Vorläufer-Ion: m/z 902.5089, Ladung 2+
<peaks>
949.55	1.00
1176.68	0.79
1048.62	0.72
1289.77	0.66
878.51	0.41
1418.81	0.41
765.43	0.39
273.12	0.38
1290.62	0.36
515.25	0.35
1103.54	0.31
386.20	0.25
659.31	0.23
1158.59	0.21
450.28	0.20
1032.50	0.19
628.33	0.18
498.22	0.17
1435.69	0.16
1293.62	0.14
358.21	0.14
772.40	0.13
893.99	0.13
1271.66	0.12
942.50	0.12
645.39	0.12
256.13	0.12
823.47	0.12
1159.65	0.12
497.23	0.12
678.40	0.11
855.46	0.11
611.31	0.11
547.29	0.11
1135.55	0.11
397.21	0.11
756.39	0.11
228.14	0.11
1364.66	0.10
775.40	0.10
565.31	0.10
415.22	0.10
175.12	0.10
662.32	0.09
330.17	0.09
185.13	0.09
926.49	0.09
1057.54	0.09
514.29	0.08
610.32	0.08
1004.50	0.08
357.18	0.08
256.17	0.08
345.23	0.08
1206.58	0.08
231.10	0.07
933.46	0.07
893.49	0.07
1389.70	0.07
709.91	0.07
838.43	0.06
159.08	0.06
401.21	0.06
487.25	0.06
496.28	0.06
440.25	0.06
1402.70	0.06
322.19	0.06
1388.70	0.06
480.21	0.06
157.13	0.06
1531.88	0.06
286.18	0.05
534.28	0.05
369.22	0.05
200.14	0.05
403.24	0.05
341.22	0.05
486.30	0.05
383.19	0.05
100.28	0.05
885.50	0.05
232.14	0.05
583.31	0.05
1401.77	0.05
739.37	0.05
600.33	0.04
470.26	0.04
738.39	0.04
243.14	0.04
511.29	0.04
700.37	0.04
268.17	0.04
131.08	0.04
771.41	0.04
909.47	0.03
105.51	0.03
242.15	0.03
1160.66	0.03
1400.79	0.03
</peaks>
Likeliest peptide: SANLELQVALSLDKFR
Estimated probability: 0.99
Modifications: none
Molecular formula: C80H134N22O25
Calculated mass: 1802.9890 Da
Mass error: +7.9 ppm
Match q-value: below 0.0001
Taxon: Nitratidesulfovibrio vulgaris
Observed mass: 1803.003 Da
Explained peaks:
* 949.55 = y8
* 1176.68 = y10
* 1048.62 = y9
* 1289.77 = y11
* 878.51 = y7
* 1418.81 = y12
* 765.43 = y6
* 273.12 = b3
* 515.25 = b5
* 386.20 = b4
* 450.28 = y3
* 628.33 = b6
* 498.22 = b5-17
* 358.21 = a4
* 893.99 = precursor-17(2+)
* 645.39 = y11(2+)
* 823.47 = y14(2+)
* 1159.65 = y10-17
* 678.40 = y5
* 855.46 = b8
* 611.31 = b6-17
* 756.39 = b7
* 228.14 = int NL
* 565.31 = y4
* 175.12 = y1
* 926.49 = b9
* 610.32 = b6-18
* 893.49 = precursor-18(2+)
* 709.91 = y12(2+)
* 838.43 = b8-17
* 159.08 = b2
* 322.19 = y2
* 1531.88 = y13
* 200.14 = int NL-28
* 739.37 = b7-17
* 738.39 = b7-18
* 243.14 = int LE
* 131.08 = a2
* 909.47 = b9-17
* 242.15 = int LQ
* 1400.79 = y12-18
Further peaks fit a co-eluting peptide: ALTEVWAEQLDSDLGR (2+, m/z 901.96): b2 185.13, y2 232.14, b3 286.18, y3 345.23, b4 415.22, b5 514.29, y5 547.29, y6 662.32, b6 700.37, b7 771.41, y7 775.40, y9 1032.50, y10 1103.54, y12 1388.70

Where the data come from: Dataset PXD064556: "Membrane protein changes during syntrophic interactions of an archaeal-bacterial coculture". Species in the dataset: Nitratidesulfovibrio vulgaris str. Hildenborough and Methanococcus maripaludis S2. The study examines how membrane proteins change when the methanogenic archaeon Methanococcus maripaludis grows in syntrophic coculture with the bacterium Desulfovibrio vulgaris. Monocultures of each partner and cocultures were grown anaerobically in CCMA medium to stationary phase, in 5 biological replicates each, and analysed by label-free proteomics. The peptides result from digestion with trypsin. Fragmentation was carried out by HCD, with Orbitrap Exploris 480 as the instrument.